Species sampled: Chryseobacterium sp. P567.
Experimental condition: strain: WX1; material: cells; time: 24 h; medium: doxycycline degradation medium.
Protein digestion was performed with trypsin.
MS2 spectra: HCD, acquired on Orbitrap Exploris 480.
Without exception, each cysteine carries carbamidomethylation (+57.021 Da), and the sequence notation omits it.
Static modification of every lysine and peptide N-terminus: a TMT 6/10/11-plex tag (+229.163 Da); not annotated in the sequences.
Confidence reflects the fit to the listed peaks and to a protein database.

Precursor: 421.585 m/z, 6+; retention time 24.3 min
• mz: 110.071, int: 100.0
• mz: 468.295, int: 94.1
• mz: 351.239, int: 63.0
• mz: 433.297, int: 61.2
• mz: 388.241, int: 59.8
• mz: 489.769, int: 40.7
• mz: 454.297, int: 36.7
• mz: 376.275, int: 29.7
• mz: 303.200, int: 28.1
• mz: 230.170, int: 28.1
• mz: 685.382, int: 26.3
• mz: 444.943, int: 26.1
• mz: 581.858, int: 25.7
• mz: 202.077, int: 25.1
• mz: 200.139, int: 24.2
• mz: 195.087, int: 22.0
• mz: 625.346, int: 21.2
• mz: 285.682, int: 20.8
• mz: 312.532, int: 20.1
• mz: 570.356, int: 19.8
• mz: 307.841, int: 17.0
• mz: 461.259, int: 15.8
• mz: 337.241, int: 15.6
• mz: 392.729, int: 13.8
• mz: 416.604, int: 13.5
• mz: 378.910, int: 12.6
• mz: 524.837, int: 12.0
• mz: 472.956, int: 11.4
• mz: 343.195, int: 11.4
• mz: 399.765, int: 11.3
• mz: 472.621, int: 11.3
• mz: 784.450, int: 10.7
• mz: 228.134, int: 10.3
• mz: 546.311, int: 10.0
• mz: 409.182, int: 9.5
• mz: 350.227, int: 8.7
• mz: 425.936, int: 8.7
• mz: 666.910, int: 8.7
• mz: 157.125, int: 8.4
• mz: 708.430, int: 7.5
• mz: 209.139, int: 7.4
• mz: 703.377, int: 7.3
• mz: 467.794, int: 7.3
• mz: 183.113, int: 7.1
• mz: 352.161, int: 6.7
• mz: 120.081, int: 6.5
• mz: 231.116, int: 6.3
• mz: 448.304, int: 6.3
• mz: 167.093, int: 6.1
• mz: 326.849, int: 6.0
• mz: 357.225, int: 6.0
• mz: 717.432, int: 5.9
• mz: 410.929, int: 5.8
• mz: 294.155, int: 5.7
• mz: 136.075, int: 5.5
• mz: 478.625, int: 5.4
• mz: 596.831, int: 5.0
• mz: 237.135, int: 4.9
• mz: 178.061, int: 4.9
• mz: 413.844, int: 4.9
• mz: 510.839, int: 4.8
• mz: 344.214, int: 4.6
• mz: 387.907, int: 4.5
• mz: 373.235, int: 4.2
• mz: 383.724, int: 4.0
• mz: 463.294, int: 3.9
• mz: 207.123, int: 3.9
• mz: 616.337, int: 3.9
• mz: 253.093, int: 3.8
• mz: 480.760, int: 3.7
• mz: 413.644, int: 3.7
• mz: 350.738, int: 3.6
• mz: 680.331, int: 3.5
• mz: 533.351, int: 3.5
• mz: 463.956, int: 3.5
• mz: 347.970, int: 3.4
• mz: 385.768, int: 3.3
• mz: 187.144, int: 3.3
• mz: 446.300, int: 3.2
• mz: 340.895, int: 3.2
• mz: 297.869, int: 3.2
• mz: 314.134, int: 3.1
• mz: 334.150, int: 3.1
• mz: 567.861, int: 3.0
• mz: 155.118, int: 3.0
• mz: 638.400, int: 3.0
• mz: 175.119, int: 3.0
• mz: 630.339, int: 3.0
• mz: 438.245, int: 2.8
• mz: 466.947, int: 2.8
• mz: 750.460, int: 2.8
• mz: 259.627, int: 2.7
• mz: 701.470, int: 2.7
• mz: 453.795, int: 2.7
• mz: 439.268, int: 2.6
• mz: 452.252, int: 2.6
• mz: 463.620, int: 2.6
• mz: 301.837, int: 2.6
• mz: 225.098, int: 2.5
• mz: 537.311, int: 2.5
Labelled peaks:
376.275 → y1
433.297 → y2
570.356 → y3
285.682 → y3^2
685.382 → y4
343.195 → y4^2
784.450 → y5
392.729 → y5^2
461.259 → y6^2
307.841 → y6^3
489.769 → y7^2
326.849 → y7^3
546.311 → y8^2
596.831 → y9^2
625.346 → y10^2
344.214 → b1
701.470 → b2
351.239 → b2^2
399.765 → b3^2
468.295 → b4^2
312.532 → b4^3
524.837 → b5^2
350.227 → b5^3
581.858 → b6^2
388.241 → b6^3
638.400 → b7^2
425.936 → b7^3
666.910 → b8^2
444.943 → b8^3
717.432 → b9^2
478.625 → b9^3
383.724 → y5-18^2
452.252 → y6-18^2
480.760 → y7-18^2
537.311 → y8-18^2
616.337 → y10-18^2
708.430 → b9-18^2
167.093 → int. GH-28
195.087 → int. GH
200.139 → int. LN-28
209.139 → int. HV-28
225.098 → int. DH-28
228.134 → int. LN
237.135 → int. HV
253.093 → int. DH
294.155 → int. GHV
352.161 → int. HVD
409.182 → int. GHVD
110.071 → immonium H
230.170 → intact tag
Putative IDs: {"NKPHLNIGTIGHVDHGK": "99%"}
Mods: only the fixed ones
Formula: C104[13C]12H189N30[15N]3O29
Calculated monoisotopic mass: 2523.4643 Da
Share of listed intensity explained: 74%
Bonds covered: 16 of 16
Measured neutral mass: 2523.466 Da
Order not shown by the fragments: none